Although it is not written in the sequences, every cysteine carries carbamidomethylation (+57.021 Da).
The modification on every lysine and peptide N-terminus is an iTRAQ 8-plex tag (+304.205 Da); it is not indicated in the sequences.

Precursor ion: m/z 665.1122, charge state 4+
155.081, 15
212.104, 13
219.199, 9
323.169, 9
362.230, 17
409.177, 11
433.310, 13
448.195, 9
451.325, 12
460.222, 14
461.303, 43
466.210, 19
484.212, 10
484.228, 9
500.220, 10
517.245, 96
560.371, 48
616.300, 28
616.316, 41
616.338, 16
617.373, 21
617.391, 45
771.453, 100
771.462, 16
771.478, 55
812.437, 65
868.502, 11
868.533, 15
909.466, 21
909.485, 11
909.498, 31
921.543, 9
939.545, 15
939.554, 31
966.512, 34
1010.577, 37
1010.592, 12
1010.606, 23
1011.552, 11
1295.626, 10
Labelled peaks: [(155.081, "internal GP"), (212.104, "internal GPG"), (323.169, "internal PGPA"), (362.230, "b1+"), (433.310, "a2+"), (460.222, "y6+"), (461.303, "b2+"), (500.220, "y7-NH3+"), (517.245, "y7+"), (560.371, "b3+"), (616.316, "y8+"), (617.391, "b4+"), (771.462, "b6+"), (812.437, "y10+"), (868.533, "b7+"), (909.485, "y11+"), (921.543, "b8-H2O+"), (939.554, "b8+"), (966.512, "y12+"), (1010.592, "b9+"), (1295.626, "y17+")]
Rank 1: GVVGPGPAAIAAPGGGGTGPPVVGGGGGGR
Posterior probability: 99%
Chemical formula: C108[13C]7H189N36[15N]O35; Calculated monoisotopic mass: 2656.4352 Da; Mass error: -5.8 ppm; Explained intensity: 56%; Bonds covered: 15 of 29; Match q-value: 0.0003; Protein match: Oxysterol-binding protein (OSBP, A0ABI8APW9); Position in protein: 8-37; Organism: Felis catus; Stretches of unproven order: P5-G6, I10-P13, G14-T18, P21-V22, G25-R30

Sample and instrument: The specimen is from Felis catus. Cats were orally infected with Toxoplasma gondii PRU cysts or given PBS, and six organs were harvested on day 7 post-infection. iTRAQ 8-plex proteomics compared infected and control cats in each organ. Sample details: time: 7 days post-infection. The proteins underwent trypsin digestion. Spectrometer: TripleTOF 5600.